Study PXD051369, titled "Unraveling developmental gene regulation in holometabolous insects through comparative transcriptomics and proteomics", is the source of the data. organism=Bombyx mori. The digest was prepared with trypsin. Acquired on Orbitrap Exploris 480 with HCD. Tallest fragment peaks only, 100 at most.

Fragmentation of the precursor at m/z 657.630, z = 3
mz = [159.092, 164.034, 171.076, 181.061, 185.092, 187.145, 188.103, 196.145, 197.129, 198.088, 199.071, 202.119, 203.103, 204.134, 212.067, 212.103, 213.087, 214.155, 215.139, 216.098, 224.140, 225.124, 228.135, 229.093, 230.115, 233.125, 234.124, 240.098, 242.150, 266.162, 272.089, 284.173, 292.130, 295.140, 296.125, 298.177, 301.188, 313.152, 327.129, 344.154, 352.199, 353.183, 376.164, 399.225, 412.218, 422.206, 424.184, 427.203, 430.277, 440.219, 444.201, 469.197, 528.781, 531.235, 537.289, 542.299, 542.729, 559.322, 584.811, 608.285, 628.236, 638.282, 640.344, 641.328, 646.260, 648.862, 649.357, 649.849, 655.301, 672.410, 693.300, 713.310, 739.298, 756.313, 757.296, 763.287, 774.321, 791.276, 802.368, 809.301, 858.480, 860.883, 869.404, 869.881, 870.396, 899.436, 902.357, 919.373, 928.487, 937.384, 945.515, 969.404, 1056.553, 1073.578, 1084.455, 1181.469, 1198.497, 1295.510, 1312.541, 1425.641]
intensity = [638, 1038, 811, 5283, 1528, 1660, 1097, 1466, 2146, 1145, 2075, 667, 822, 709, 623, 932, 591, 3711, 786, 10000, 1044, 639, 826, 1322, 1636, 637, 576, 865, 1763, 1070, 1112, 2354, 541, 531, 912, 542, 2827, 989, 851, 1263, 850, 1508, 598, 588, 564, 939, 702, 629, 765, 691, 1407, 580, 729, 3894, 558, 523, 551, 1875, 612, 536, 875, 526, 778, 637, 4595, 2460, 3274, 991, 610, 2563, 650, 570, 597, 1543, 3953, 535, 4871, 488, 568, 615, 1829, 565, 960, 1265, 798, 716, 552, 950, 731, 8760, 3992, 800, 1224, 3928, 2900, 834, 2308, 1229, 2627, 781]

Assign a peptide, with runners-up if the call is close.
SQQTTLNNFYQDSC(+57.02)HK
Chance of being right: 99%

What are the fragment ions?
mz,ion
185.09,int. TT-18
187.15,int. TL-28
188.10,a2
197.13,int. TL-18
198.09,b2-18
199.07,b2-17
202.12,int. QT-28
203.10,int. TT
212.10,int. QT-18
215.14,int. TL
216.10,b2
228.14,int. LN
229.09,int. NN
230.12,int. QT
266.16,y2-18
284.17,y2
292.13,int. YQ
327.13,b3-17
344.15,b3
376.16,int. NNF
444.20,y3
469.20,y7(2+)
531.24,y4
542.73,y8(2+)
641.33,b6-18
646.26,y5
713.31,y11(2+)
756.31,y6-18
757.30,y6-17
774.32,y6
869.40,b8-18
869.88,y14-17(2+)
870.40,b8-17
919.37,y7-18
937.38,y7
1084.46,y8
1181.47,y9-17
1198.50,y9
1295.51,y10-17
1312.54,y10

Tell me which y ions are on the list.
y2, y3, y4, y5, y6, y7, y8, y9, y10 and y11.

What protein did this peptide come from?
Vitellogenin (VG, Q27309), residues 1316 to 1331; the same sequence is also encoded elsewhere (other genes: 1).

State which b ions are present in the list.
b2 and b3.

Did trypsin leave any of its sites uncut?
Count: 0.